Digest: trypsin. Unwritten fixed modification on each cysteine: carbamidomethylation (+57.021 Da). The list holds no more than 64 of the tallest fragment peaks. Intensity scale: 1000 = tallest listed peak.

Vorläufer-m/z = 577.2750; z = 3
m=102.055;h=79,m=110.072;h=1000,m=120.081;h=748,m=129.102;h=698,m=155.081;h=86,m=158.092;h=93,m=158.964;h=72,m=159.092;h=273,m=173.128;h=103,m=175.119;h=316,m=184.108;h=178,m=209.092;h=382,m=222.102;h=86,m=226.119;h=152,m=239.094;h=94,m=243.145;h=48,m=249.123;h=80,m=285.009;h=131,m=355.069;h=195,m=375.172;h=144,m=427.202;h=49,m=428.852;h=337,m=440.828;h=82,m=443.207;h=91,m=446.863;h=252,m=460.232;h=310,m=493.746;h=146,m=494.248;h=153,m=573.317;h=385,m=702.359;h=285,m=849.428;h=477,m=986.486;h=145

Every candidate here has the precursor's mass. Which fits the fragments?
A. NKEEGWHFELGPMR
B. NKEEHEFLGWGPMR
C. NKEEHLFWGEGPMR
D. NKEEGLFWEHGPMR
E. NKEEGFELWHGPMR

A (NKEEGWHFELGPMR).

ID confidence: almost certain, 99%
What each peak is:
  102.055 imm(E)
  110.072 imm(H)
  120.081 imm(F)
  155.081 int(GP)
  158.092 y1-NH3+
  159.092 imm(W)
  175.119 y1+
  226.119 b2-NH3+
  243.145 b2+
  443.207 y4-NH3+
  460.232 y4+
  493.746 y8++
  494.248 y8++ isotope
  573.317 y5+
  702.359 y6+
  849.428 y7+
  986.486 y8+